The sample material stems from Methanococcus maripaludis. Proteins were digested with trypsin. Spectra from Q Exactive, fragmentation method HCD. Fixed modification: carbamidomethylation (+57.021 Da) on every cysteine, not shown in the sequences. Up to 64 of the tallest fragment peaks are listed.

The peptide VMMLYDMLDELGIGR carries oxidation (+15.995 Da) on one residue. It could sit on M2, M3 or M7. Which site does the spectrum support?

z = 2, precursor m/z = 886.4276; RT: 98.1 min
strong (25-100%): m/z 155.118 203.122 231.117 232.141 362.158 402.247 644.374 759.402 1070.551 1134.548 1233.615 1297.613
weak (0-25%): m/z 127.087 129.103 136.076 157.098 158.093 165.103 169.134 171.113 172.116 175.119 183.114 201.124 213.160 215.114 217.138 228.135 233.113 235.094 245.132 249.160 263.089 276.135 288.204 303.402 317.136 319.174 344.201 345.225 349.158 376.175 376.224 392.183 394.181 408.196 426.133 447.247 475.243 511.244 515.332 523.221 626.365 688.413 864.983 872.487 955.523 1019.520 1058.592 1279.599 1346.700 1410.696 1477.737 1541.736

Fits M7, not M3: b3+ at 362.158, y10+ at 1134.548 and y11+ at 1297.613. For b2+ at 231.117, b3+ at 362.158 and y11+ at 1297.613, M7 gives a match and placement on M2 gives none. So it is M7: VMMLYDM(ox)LDELGIGR.

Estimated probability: 99%
Matched peaks:
Y immonium 136.08
y1-NH3+ 158.09
LG internal 171.11
y1+ 175.12
a2+ 203.12
y2-NH3+ 215.11
ML-CO internal 217.14
GIG internal 228.14
b2+ 231.12
y2+ 232.14
MM-CO internal 235.09
ML internal 245.13
MM internal 263.09
y3+ 345.23
b3+ 362.16
MML internal 376.18
LYD internal 392.18
y4+ 402.25
MLY internal 408.20
YDM(ox) internal 426.13
a4+ 447.25
b4+ 475.24
y5+ 515.33
MLYD internal 523.22
y6-H2O+ 626.37
y6+ 644.37
y7+ 759.40
y8+ 872.49
y9-CH4SO+ 955.52
y9+ 1019.52
y10-CH4SO+ 1070.55
y10+ 1134.55
y11-CH4SO+ 1233.62
y11-H2O+ 1279.60
y11+ 1297.61
y12-CH4SO+ 1346.70
y12+ 1410.70
y13-CH4SO+ 1477.74
y13+ 1541.74